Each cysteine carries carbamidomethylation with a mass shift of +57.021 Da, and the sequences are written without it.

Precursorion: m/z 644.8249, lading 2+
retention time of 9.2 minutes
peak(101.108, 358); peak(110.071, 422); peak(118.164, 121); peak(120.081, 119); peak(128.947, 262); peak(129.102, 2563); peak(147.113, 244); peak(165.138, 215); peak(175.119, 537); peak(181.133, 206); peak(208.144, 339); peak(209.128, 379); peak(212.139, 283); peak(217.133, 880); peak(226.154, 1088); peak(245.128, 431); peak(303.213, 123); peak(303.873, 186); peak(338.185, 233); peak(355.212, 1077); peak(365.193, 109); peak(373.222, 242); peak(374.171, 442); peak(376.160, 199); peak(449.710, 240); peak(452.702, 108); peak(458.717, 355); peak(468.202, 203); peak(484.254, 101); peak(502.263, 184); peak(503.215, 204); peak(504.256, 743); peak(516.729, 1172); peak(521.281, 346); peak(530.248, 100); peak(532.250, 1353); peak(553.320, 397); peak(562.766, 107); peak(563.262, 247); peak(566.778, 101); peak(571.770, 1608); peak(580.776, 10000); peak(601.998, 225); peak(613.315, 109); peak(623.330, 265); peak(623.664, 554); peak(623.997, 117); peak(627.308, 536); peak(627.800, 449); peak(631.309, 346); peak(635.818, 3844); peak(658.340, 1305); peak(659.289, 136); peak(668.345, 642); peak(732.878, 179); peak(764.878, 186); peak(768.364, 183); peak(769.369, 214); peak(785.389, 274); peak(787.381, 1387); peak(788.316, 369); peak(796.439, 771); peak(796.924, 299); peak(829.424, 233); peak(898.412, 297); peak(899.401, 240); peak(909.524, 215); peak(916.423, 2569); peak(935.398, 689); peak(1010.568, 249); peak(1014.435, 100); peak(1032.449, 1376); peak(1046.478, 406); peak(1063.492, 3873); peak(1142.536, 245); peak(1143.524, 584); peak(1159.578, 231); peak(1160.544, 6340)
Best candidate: KPFEEHW[+31.9898]RK (prob. 0.90)
Modified residues: dioxidation on W7 | Formula: C59H85N17O16 | Calculated monoisotopic mass: 1287.6360 Da | Intensity explained: 78% | Backbone bonds with an ion: 8 of 8 | From protein: Succinate dehydrogenase [ubiquinone] flavoprotein subunit, mitochondrial (SDHA, P31040) | Precursor neutral mass: 1287.635 Da | Residues the ladder does not order: none
Explained peaks: y8++ (580.776), y8+ (1160.544), y7+ (1063.492), precursor-H2O++ (635.818), y6+ (916.423), y1-H2O+ (129.102), b8++ (571.770), y5+ (787.381), y7++ (532.250), y4+ (658.340), b2+ (226.154), b3-H2O+ (355.212), int. PF-CO (217.133), y3-NH3+ (504.256), y8-NH3+ (1143.524), int. PFE (374.171), int. PF (245.128), Imm-H (110.071), b2-NH3+ (209.128), a1+ (101.108), y6++ (458.717), y3+ (521.281), b5+ (631.309), b2-H2O+ (208.144), y6-H2O+ (898.412), b8-NH3++ (563.262), b8+ (1142.536), y1+ (147.113), b3+ (373.222), y6-NH3+ (899.401), y6-H2O++ (449.710), y5-H2O+ (769.369), int. PFEE (503.215), b4+ (502.263), b6+ (768.364), y2+ (303.213), Imm-F (120.081), b8-H2O++ (562.766), b4-H2O+ (484.254)

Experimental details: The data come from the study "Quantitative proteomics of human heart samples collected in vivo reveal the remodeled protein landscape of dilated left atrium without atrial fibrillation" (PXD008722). Derived from Homo sapiens. Deep label-free proteomics of cardiac biopsies taken during mitral valve surgery from patients with mitral valve regurgitation and dilated left atrium but no atrial fibrillation, comparing right atrium, left atrium and left ventricle. These runs cover only right atrial biopsies from three individuals, each pre-fractionated into 12 high-pH fractions. Recorded for this sample: material: right atrium biopsy; clinical group: mitral valve regurgitation; fraction: 11. Protease used: trypsin. Spectra were acquired by HCD fragmentation; the instrument was Q Exactive.